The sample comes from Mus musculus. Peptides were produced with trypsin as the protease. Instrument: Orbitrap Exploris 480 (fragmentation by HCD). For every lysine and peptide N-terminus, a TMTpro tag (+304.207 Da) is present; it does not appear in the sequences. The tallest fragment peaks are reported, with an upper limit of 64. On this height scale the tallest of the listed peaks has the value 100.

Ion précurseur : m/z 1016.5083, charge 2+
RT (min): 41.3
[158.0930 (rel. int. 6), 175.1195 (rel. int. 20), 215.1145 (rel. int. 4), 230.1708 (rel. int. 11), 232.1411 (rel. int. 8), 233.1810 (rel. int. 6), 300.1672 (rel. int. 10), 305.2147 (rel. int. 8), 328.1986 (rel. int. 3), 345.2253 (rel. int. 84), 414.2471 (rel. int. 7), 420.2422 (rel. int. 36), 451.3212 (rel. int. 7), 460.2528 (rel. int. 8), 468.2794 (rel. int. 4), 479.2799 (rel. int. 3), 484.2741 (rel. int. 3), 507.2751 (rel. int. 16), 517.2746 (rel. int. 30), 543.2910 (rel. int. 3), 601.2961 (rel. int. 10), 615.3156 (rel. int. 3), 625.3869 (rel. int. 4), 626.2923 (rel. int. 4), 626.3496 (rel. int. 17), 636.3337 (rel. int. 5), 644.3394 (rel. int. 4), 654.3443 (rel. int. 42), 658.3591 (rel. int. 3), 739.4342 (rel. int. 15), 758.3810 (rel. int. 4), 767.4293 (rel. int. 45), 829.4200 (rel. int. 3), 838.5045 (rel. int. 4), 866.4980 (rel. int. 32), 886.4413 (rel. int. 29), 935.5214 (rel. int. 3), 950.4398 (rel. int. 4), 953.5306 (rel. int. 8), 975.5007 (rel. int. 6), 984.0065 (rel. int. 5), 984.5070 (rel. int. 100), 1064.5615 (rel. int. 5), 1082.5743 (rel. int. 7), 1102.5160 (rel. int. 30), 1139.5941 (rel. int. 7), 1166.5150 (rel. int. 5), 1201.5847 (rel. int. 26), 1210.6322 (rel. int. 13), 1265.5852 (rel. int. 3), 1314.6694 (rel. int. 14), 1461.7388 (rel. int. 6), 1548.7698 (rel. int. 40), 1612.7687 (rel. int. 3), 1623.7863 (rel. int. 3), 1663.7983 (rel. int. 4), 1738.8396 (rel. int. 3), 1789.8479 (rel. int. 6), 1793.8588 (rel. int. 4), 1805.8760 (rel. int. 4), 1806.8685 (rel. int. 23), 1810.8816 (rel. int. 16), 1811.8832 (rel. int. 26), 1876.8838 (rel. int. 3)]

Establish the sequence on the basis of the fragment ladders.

The precursor m/z of 1016.5083 at charge 2+ translates to a neutral mass of 2031.002 Da.

y ladder, starting at 19.018 for water plus a proton, read from the C-terminus:
y1 175.1195: +156.1017 = R
y2 232.1411: +57.0216 = G
y3 345.2253: +113.0842 = L/I
y4 460.2528: +115.0275 = D
y ion 950.4398: +490.1870 = a gap that this step does not resolve
y ion 1166.5150: +216.0752 = a mass that would fit C + L/I, or D + T, or E + S
y ion 1265.5852: +99.0702 = V
y ion 1612.7687: +347.1835 = a gap that this step does not resolve
Taking the last y ion from MH+ leaves 419.24 = D with the terminal +304.21

b ions, from the N-terminus, starting at a proton (1.007):
b1 420.2422: +419.2349 = D with the terminal +304.21
b2 507.2751: +87.0329 = S
b3 654.3443: +147.0692 = F
b4 767.4293: +113.0850 = L/I
b5 866.4980: +99.0687 = V
b6 953.5306: +87.0326 = S
b7 1082.5743: +129.0437 = E
b8 1139.5941: +57.0198 = G
b9 1210.6322: +71.0381 = A

From b 1210.6322, y 460.2528 and the neutral mass: 362.13 = a gap that this step does not resolve

Putting the steps together: DSFLVSEGA<362.13>DLGR. This is not a full sequence. I and L are not distinguished.

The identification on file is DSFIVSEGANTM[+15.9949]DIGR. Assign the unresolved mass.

Gap 362.13 -> NTM[+15.9949] (362.126)
Its calculated mass is 2030.990 Da, and the precursor gives 2031.002.

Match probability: 99%
Annotation:
984.51: p-CH4SO^2
345.23: y(3)
767.43: b(4)
654.34: b(3)
1548.77: y(15)-CH4SO
420.24: b(1)
866.50: b(5)
1102.52: y(11)-CH4SO
886.44: y(9)-CH4SO
1201.58: y(12)-CH4SO
175.12: y(1)
626.35: a(3)
507.28: b(2)
739.43: a(4)
1314.67: y(13)-CH4SO
1210.63: b(9)
305.21: intact tag
953.53: b(6)
460.25: y(4)
232.14: y(2)
1082.57: b(7)
1139.59: b(8)
1461.74: y(14)-CH4SO
158.09: y(1)-NH3
1064.56: b(7)-H2O
1166.52: y(11)
636.33: b(3)-H2O
215.11: y(2)-NH3
950.44: y(9)
758.38: y(7)-CH4SO
838.50: a(5)
644.34: y(6)-CH4SO
543.29: y(5)-CH4SO
935.52: b(6)-H2O
479.28: a(2)
328.20: y(3)-NH3
1612.77: y(15)
1265.59: y(12)
1623.79: b(13)-CH4SO
829.42: y(8)-CH4SO